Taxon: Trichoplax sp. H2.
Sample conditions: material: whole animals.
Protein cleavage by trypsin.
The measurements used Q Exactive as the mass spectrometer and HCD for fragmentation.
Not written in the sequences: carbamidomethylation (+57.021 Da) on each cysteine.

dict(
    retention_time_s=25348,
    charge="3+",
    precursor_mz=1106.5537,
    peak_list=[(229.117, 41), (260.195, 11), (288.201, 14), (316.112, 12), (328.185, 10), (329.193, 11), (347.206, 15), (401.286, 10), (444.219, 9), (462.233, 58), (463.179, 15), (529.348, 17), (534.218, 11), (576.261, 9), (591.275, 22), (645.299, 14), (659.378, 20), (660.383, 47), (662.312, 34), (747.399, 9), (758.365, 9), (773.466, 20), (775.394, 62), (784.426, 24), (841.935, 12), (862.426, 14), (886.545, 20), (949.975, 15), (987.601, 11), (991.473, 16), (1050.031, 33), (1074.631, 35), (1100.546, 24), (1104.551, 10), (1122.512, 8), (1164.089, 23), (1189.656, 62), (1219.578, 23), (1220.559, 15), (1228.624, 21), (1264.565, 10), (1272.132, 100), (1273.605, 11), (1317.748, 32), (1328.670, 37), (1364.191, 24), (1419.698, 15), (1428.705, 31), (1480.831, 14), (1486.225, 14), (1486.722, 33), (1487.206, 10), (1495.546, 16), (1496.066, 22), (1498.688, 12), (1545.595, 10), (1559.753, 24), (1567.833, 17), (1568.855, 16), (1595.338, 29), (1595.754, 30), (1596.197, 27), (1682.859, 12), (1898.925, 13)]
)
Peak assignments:
m/z 229.117: int(LD)
m/z 288.201: y2
m/z 316.112: int(DEA)
m/z 329.193: b3-H2O
m/z 347.206: b3
m/z 401.286: y3
m/z 444.219: b4-H2O
m/z 462.233: b4
m/z 463.179: int(AFDE)
m/z 529.348: y4
m/z 591.275: b5
m/z 659.378: y11++
m/z 660.383: y5
m/z 662.312: b6
m/z 747.399: a7
m/z 758.365: b7-NH3
m/z 773.466: y6
m/z 775.394: b7
m/z 784.426: y13++
m/z 841.935: y14++
m/z 862.426: b8
m/z 886.545: y7
m/z 949.975: y16++
m/z 987.601: y8
m/z 991.473: b9
m/z 1050.031: y18++
m/z 1074.631: y9
m/z 1100.546: p-H2O+++
m/z 1104.551: b10
m/z 1122.512: b20++
m/z 1164.089: y20++
m/z 1189.656: y10
m/z 1219.578: b11
m/z 1264.565: b23-NH3++
m/z 1272.132: y22++
m/z 1317.748: y11
m/z 1328.670: y23++
m/z 1364.191: y24++
m/z 1419.698: b13
m/z 1428.705: y25++
m/z 1486.225: y26++
m/z 1486.722: y26++ isotope
m/z 1559.753: y27++
m/z 1567.833: y13
m/z 1682.859: y14
m/z 1898.925: y16
Match: KAFDEAISELDSLSEDSYKDSTLIMQLLR [98%]
Mods: none
Cleavages seen: 23 of 28
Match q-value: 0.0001
Protein match: 14-3-3 domain-containing protein (TRIADDRAFT_63361, B3S468)
Residues whose order the peaks leave open: K1-A2, S12-L13, S14-E15, S17-Y18, L28-R29